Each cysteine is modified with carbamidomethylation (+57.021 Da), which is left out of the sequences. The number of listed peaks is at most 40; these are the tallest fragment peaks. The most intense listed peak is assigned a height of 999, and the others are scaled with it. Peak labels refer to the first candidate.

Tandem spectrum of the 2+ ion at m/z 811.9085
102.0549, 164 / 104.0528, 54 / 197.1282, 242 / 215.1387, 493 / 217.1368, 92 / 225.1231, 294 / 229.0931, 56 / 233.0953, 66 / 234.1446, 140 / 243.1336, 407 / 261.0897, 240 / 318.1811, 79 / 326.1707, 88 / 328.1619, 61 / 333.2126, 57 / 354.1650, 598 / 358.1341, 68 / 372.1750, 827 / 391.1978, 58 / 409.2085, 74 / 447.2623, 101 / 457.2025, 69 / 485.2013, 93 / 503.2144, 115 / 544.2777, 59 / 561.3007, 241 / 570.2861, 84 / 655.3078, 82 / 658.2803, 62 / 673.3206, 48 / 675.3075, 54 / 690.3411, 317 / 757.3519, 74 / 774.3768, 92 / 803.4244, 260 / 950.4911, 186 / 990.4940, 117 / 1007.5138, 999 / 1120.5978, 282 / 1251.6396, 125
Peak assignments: {"y2": 234.1446, "y3": 333.2126, "y5": 561.3007, "y6": 690.3411, "y7": 803.4244, "y8": 950.4911, "y9": 1007.5138, "y10": 1120.5978, "y11": 1251.6396, "b2": 243.1336, "b3": 372.1750, "b4": 503.2144, "b6": 673.3206, "y9-NH3": 990.4940, "b2-H2O": 225.1231, "b3-H2O": 354.1650, "b4-H2O": 485.2013, "b6-H2O": 655.3078, "a1": 102.0549, "a2": 215.1387, "int(NN)": 229.0931, "int(EM-CO)": 233.0953, "int(EM)": 261.0897, "int(IGF)": 318.1811, "int(NNV)": 328.1619, "int(ENN)": 358.1341, "int(ENNV)": 457.2025, "imm(M)": 104.0528}
Potential peptides: {"ELEMIGFIENNVSK": "99%"}
Modifications: none
Mass error: +0.2 ppm
Matched intensity: 86%
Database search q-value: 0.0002

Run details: Recorded for this sample: material: cells. The sample was digested using trypsin. Tandem mass spectra were obtained on Orbitrap Fusion Lumos.